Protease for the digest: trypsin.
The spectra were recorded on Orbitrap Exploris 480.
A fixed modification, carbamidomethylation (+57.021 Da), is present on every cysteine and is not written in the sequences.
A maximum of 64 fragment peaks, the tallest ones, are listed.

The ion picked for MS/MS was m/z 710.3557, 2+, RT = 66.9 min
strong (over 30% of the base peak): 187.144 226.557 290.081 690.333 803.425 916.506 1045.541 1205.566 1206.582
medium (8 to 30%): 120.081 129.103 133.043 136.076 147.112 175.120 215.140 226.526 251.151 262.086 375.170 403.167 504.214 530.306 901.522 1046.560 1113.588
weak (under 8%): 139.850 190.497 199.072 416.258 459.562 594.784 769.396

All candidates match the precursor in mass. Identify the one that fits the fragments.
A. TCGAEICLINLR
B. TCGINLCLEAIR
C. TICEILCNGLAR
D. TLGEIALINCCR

TICEILCNGLAR, choice C.

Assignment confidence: 99%
Assigned peaks: 187.144 is a2, 803.425 is y7, 1205.566 is y10, 916.506 is y8, 290.081 is int(CE), 690.333 is y6, 1045.541 is y9, 133.043 is C(cam) immonium, 175.120 is y1, 262.086 is int(CE-CO), 215.140 is b2, 375.170 is b3, 403.167 is int(ICE), 504.214 is b4, 530.306 is y5, 416.258 is y4, 594.784 is y10-NH3^2